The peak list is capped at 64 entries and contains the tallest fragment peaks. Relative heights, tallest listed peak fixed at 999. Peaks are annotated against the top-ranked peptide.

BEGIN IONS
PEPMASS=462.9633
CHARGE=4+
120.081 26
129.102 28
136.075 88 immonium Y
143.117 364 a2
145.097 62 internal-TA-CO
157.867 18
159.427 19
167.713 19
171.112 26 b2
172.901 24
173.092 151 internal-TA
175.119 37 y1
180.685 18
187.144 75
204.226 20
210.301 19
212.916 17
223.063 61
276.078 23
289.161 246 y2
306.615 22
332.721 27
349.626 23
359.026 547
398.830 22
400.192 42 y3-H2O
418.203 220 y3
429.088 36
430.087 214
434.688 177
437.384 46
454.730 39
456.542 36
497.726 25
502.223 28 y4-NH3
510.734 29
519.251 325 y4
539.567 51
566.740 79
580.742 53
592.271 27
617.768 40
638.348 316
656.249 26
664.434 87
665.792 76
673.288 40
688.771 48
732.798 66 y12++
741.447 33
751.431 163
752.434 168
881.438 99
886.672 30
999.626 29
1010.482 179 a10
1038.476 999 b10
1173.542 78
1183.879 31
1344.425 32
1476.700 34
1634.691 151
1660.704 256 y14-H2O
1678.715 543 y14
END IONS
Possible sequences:
  GITINTATVEYETENR plus a calcium ion in place of two protons (+37.947 Da), site not determined | 0.40

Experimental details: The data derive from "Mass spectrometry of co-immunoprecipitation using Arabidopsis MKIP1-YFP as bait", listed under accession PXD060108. Species of origin: Arabidopsis thaliana. Conditions of this sample: strain: Col-0; extract: anti-YFP co-immunoprecipitate. The protease here was trypsin. Instrument used: Q Exactive. Fragment m/z values are singly charged equivalents where a charge could be assigned, and as recorded otherwise.